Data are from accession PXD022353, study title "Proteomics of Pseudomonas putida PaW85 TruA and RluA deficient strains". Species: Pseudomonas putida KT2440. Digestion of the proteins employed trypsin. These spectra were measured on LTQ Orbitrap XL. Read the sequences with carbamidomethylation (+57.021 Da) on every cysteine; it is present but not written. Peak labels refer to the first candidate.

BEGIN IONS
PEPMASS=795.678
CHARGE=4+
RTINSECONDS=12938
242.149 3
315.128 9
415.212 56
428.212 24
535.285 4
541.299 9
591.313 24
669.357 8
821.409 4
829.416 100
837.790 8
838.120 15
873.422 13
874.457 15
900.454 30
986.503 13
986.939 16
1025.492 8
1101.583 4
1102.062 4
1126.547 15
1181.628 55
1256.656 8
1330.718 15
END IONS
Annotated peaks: y(7) = 829.416 | y(7)^2+ = 415.212 | y(8) = 900.454 | y(11) = 1181.628 | y(11)^2+ = 591.313 | y(20)^2+ = 1101.583 | y(23)^3+ = 837.790 | b(4) = 428.212 | b(5) = 541.299 | b(6) = 669.357 | internal-QL = 242.149 | internal-GEQ = 315.128 | y(23)^3+ isotope = 838.120
Peptide: LGEQLQPLVAQVQAHSLWPALAPQDDKAR, 0.90
Modified residues: none | Formula: C142H227N41O42 | Intensity explained: 75% | Backbone bonds with an ion: 7 of 28 | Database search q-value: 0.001 | Protein: Nuclease SbcCD subunit C (sbcC, Q88LB1) | Taxon: Pseudomonas putida | Order taken from the database: L1-Q4, P7-V9, A10-W18, P19-L21, P23-R29